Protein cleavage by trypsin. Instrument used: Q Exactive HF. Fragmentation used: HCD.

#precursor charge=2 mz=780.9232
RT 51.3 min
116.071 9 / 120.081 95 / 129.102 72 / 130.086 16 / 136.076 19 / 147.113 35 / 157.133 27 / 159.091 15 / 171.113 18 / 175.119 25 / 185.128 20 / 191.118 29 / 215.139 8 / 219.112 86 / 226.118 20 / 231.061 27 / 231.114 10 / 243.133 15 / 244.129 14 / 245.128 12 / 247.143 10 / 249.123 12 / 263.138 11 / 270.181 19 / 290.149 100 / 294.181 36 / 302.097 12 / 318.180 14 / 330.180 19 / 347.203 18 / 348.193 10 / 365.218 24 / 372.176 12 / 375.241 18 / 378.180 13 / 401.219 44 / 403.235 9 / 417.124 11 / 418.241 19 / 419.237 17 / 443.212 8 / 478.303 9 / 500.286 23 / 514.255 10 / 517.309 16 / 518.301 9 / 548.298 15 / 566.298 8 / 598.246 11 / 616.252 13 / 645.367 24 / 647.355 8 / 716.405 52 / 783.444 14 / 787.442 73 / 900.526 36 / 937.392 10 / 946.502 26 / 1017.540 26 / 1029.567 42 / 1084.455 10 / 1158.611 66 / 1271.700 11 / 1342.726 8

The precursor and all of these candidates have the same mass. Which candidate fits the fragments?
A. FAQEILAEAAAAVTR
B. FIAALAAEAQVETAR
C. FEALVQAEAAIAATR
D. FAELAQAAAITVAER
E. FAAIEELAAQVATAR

E
Totals of matched b and y ions: 5 for A, 5 for B, 3 for C, 4 for D and 15 for E.

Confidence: 99%
Assignments:
120.08 → imm(F)
157.13 → int(AI-CO)
171.11 → int(VA)
175.12 → y1+
185.13 → int(AI)
191.12 → a2+
215.14 → int(IE-CO)
219.11 → b2+
226.12 → int(ATA-H2O)
243.13 → int(IE)
244.13 → int(ATA)
290.15 → b3+
330.18 → y3-NH3+
347.20 → y3+
372.18 → int(IEE)
375.24 → a4+
403.24 → b4+
418.24 → y4+
443.21 → int(AIEE)
500.29 → y5-NH3+
517.31 → y5+
645.37 → y6+
716.41 → y7+
787.44 → y8+
900.53 → y9+
1029.57 → y10+
1158.61 → y11+
1271.70 → y12+
1342.73 → y13+